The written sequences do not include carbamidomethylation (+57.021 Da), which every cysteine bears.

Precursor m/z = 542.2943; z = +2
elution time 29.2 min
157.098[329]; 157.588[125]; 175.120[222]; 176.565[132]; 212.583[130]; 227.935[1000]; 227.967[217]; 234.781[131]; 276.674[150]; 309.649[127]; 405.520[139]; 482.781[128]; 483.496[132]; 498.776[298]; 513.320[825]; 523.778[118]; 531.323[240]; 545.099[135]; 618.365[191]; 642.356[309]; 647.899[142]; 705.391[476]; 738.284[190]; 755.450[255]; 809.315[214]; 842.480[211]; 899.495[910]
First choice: SPGSLEPLQR (0.99)
Molecular formula: C46H78N14O16
Monoisotopic mass: 1082.5720 Da
Share of listed intensity explained: 45%
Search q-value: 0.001
Source protein: Probable threonine--tRNA ligase, cytoplasmic (Tars2, G5BH39)
Precursor neutral mass: 1082.574 Da
Residues whose order the peaks leave open: P7-Q9
Labelled peaks: y1 175.120, y4 513.320, y5 642.356, y6 755.450, y7 842.480, y8 899.495, y9 2+ 498.776, a2 157.098

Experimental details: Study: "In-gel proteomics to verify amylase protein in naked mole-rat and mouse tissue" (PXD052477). The study covers Mus musculus and Heterocephalus glaber. The sample: extract: in-gel tryptic digest. Digested with trypsin. MS/MS on Orbitrap Exploris 480, fragmentation by HCD.